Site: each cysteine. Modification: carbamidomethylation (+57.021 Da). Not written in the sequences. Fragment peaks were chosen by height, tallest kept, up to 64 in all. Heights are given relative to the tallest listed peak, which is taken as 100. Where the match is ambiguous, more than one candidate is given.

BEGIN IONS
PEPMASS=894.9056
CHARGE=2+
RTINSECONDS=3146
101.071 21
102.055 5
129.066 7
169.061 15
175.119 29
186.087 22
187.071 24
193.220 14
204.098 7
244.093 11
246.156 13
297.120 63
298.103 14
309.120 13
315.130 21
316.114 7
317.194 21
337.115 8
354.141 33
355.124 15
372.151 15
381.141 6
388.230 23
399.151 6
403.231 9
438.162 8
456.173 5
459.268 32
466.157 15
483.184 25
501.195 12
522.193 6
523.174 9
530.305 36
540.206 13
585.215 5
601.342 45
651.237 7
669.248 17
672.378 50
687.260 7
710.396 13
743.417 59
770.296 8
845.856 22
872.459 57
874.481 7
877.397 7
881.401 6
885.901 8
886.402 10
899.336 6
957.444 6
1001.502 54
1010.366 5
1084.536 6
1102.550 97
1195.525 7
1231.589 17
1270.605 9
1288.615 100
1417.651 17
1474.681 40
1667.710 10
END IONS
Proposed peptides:
1. EGQGEGETQ[+0.9840]EAAAAAAAAR | 0.99
Mods: deamidation on Q9
Elemental formula: C70H113N23O32
Error: +2.5 ppm
Explained intensity: 84%
Precursor neutral mass: 1787.797 Da
Residues whose order the peaks leave open: E1-G2
What each peak is: 175.119 [y1+], 246.156 [y2+], 317.194 [y3+], 388.230 [y4+], 459.268 [y5+], 530.305 [y6+], 601.342 [y7+], 672.378 [y8+], 743.417 [y9+], 872.459 [y10+], 1001.502 [y11+], 1102.550 [y12+], 1231.589 [y13+], 1288.615 [y14+], 1417.651 [y15+], 1474.681 [y16+], 187.071 [b2+], 315.130 [b3+], 372.151 [b4+], 501.195 [b5+], 687.260 [b7+], 1084.536 [y12-H2O+], 1270.605 [y14-H2O+], 169.061 [b2-H2O+], 297.120 [b3-H2O+], 298.103 [b3-NH3+], 354.141 [b4-H2O+], 355.124 [b4-NH3+], 483.184 [b5-H2O+], 540.206 [b6-H2O+], 669.248 [b7-H2O+], 770.296 [b8-H2O+], 899.336 [b9-H2O+], 102.055 [a1+], 885.901 [precursor-H2O++], 186.087 [int(GQ)], 244.093 [int(GEG)], 316.114 [int(EGE)], 101.071 [imm Q], 886.402 [precursor-H2O++ 13C]

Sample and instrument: Species: Homo sapiens. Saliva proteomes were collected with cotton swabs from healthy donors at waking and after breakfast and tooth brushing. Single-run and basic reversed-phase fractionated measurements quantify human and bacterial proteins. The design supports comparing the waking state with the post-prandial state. Recorded for this sample: material: saliva; clinical group: healthy; fraction: 4. Fragmentation was carried out by HCD.